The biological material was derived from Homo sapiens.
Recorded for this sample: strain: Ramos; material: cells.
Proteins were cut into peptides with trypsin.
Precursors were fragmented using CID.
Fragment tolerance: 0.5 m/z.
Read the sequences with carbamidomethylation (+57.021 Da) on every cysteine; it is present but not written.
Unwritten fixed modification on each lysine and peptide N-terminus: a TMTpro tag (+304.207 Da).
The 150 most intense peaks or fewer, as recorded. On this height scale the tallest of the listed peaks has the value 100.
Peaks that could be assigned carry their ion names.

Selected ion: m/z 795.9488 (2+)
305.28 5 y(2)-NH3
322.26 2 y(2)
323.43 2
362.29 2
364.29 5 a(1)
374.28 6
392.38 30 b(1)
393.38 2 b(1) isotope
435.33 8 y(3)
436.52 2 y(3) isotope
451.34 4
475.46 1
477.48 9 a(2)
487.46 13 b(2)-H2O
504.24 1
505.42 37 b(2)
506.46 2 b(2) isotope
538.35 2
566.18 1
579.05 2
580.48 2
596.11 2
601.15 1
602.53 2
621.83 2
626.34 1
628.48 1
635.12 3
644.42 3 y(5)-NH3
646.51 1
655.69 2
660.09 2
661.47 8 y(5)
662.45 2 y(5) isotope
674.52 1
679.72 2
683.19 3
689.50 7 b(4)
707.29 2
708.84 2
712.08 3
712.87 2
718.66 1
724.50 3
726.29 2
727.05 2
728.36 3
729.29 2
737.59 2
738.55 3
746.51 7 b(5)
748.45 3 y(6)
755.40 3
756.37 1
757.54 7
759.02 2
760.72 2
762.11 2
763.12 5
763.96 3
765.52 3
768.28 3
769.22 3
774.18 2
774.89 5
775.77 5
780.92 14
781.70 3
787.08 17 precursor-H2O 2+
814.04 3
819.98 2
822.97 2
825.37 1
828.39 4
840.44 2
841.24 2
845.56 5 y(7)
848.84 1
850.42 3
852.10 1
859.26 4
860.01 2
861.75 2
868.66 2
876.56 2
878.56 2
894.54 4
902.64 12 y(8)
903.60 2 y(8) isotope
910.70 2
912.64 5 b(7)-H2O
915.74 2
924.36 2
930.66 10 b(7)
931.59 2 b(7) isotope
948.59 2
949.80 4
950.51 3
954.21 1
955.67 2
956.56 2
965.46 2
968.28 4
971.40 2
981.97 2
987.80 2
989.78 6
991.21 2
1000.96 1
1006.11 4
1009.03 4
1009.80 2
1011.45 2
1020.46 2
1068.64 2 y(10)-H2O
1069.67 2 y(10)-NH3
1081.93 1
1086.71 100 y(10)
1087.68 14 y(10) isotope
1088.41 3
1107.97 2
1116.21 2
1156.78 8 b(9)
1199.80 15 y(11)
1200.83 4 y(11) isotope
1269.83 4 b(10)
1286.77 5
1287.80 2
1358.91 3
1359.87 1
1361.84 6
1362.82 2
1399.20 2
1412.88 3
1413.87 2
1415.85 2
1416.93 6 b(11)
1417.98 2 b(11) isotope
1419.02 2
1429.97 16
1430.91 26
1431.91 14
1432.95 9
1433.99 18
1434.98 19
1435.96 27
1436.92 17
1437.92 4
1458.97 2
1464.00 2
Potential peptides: {"SLPSGPSPEIFR": "99%"}
Molecular formula: C66[13C]7H116N16[15N]2O21 | Monoisotopic mass: 1589.8738 Da | Matched intensity: 46% | Cleavages seen: 9 of 11 | Protein match: Tubulin epsilon and delta complex protein 1 (TEDC1, Q86SX3) | Protein positions: 29-40 | Residues the ladder does not order: P3-S4, P8-E9